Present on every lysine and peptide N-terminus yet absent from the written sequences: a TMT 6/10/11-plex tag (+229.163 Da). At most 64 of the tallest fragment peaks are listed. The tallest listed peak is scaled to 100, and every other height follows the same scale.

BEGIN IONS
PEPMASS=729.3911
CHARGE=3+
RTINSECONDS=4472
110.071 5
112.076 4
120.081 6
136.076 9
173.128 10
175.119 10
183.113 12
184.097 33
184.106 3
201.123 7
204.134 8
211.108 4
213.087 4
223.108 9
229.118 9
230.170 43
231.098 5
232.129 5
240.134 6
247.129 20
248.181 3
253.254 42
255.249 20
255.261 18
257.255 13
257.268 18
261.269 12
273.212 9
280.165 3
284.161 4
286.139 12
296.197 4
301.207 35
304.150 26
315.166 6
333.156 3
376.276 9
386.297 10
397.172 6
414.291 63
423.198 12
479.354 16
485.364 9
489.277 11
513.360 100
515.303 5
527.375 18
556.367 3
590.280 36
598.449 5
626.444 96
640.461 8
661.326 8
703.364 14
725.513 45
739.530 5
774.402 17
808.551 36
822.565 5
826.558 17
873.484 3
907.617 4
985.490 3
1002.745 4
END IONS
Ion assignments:
175.119 y1
230.170 intact tag
489.277 y5
590.280 b3
661.326 y7
703.364 b4
774.402 b5
873.484 y9
985.490 b7
Top hit: MNDIAPNLQSLVGDSVGAR
Probability: 90%
Also possible: none
Chemical formula: C89[13C]4H157N26[15N]O31S | Calculated monoisotopic mass: 2185.1364 Da | Mass error: +6.9 ppm | Matched intensity: 14% | Bonds covered: 8 of 18 | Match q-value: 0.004 | From protein: Nucleolar protein 56 (KIW84_042020, A0A9D5AQ24) | Protein positions: 292-310 | Measured neutral mass: 2185.151 Da | Order not shown by the fragments: M1-D3, P6-N7, L8-S10, L11-V12, G13-D14, S15-A18

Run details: Origin (species): Lathyrus oleraceus subsp. oleraceus. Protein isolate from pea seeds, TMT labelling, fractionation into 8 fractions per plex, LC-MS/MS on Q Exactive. Sample conditions: material: seed protein isolate. The enzyme used for digestion was trypsin. The mass spectrometer was Q Exactive.